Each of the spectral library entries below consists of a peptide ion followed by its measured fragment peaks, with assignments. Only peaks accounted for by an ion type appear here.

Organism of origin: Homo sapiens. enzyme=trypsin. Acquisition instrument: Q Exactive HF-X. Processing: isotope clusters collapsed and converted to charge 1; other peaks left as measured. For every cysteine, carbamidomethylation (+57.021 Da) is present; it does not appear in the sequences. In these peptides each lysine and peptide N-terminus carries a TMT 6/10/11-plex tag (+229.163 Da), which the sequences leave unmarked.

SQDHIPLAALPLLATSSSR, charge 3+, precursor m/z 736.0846
peak 101.071 5 imm. Q; peak 110.071 32 imm. H; peak 158.092 3 y1-NH3; peak 175.119 14 y1; peak 183.149 23 internal-IP-CO; peak 211.144 23 internal-IP
peak 230.170 47 intact tag; peak 282.181 32 internal-PLA; peak 353.218 22 internal-PLAA; peak 395.265 4 internal-IPLA; peak 560.288 43 b3; peak 608.299 9 y6
peak 669.352 50 a4; peak 697.347 100 b4; peak 782.435 7 a5; peak 810.431 56 b5; peak 834.467 4 y8; peak 907.483 6 b6
peak 931.521 69 y9; peak 1020.567 12 b7; peak 1044.606 9 y10; peak 1091.606 14 b8; peak 1115.642 9 y11; peak 1162.643 8 b9
peak 1186.677 12 y12; peak 1396.815 19 y14; peak 1485.870 8 b12
Certainty: confident, 99%

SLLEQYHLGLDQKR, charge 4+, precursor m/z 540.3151
peak 101.071 15 imm. Q; peak 102.055 16 imm. E; peak 110.071 86 imm. H; peak 136.076 43 imm. Y; peak 158.092 20 y1-NH3; peak 175.119 80 y1
peak 230.170 50 intact tag; peak 317.202 15 b1; peak 430.286 52 b2; peak 543.370 49 b3; peak 660.435 53 y3; peak 672.413 50 b4
peak 800.472 42 b5; peak 945.568 76 y6; peak 963.536 21 b6; peak 1058.651 100 y7; peak 1195.710 77 y8; peak 1358.775 24 y9
Certainty: confident, 99%

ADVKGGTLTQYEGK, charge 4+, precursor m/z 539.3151
peak 101.071 11 imm. Q; peak 102.055 7 imm. E; peak 136.076 63 imm. Y; peak 230.170 53 intact tag; peak 376.276 37 y1; peak 416.235 11 b2
peak 433.298 74 y2; peak 562.341 43 y3; peak 725.404 27 y4; peak 872.561 14 b4; peak 929.582 7 b5; peak 986.604 31 b6
peak 1059.658 29 a7; peak 1069.641 27 b7-H2O; peak 1077.627 83 precursor++; peak 1087.652 100 b7; peak 1172.743 27 a8; peak 1200.737 39 b8
peak 1273.787 12 a9; peak 1283.773 40 b9-H2O; peak 1301.786 26 b9; peak 1401.848 8 a10; peak 1411.836 9 b10-H2O; peak 1429.844 28 b10
Certainty: confident, 99%

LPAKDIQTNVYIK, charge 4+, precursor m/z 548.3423
peak 101.071 5 imm. Q; peak 136.076 23 imm. Y; peak 230.170 45 intact tag; peak 245.181 12 y2++; peak 315.259 7 a1; peak 343.254 17 b1
peak 376.275 64 y1; peak 489.360 39 y2; peak 652.423 28 y3; peak 868.602 10 b4; peak 983.629 100 b5; peak 1196.776 7 a7
peak 1224.771 31 b7; peak 1307.807 12 b8-H2O; peak 1325.819 9 b8; peak 1411.868 5 a9; peak 1439.862 37 b9; peak 1538.929 6 b10
Certainty: confident, 99%

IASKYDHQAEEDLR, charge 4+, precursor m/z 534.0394
peak 101.071 8 imm. Q; peak 110.071 53 imm. H; peak 136.076 12 imm. Y; peak 158.092 9 y1-NH3; peak 175.119 35 y1; peak 230.170 73 intact tag
peak 271.177 6 y2-NH3; peak 288.203 59 y2; peak 315.259 5 a1; peak 343.254 13 b1; peak 661.315 7 y5; peak 732.352 17 y6
peak 843.386 4 y7-NH3; peak 858.581 14 b4; peak 1021.644 7 b5; peak 1136.672 100 b6; peak 1245.735 13 a7; peak 1255.724 5 b7-H2O
peak 1273.731 26 b7; peak 1401.790 7 b8
Certainty: confident, 99%